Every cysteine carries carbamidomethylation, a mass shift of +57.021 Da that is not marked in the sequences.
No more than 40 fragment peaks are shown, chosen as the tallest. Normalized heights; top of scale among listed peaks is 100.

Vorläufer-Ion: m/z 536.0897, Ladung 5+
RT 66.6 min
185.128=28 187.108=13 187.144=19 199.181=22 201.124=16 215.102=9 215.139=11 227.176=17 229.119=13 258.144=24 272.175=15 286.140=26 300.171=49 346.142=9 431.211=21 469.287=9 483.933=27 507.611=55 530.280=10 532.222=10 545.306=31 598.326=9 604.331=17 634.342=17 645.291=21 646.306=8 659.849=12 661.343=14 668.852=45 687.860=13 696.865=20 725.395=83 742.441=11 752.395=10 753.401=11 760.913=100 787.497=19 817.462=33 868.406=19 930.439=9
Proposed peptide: IWMVDIDGLLALERPEGGLEGHKK 90%
Modified residues: none; Formula: C120H194N32O35S; Calculated mass: 2675.4105 Da; Mass error: +0.6 ppm; Intensity explained: 77%; Cleavages seen: 11 of 23; Species: Psylliodes chrysocephalus; Precursor neutral mass: 2675.412 Da
Peak labels: {"185.128": "internal-LA", "187.108": "internal-VD-28", "199.181": "internal-LL-28", "201.124": "internal-DI-28", "215.102": "internal-VD", "227.176": "internal-LL", "229.119": "internal-DI", "272.175": "a2", "286.140": "internal-IDG", "300.171": "b2", "346.142": "internal-MVD", "431.211": "b3", "469.287": "y4", "483.933": "y13^3", "507.611": "y14^3", "530.280": "b4", "532.222": "internal-WMVD", "545.306": "y15^3", "598.326": "y5", "604.331": "y11^2", "659.849": "y12-18^2", "668.852": "y12^2", "725.395": "y13^2", "752.395": "y14-17^2", "760.913": "y14^2", "817.462": "y15^2", "930.439": "b8"}

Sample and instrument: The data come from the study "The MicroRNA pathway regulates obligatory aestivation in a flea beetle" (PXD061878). The origin of the sample is Psylliodes chrysocephalus. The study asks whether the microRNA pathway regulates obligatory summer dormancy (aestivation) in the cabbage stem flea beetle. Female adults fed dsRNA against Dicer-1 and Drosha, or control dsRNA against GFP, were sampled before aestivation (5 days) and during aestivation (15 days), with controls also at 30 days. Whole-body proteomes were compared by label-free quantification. Recorded for this sample: material: whole body, adult females (pool of 4). Digested with trypsin. Spectra were acquired by HCD fragmentation; the instrument was Q Exactive.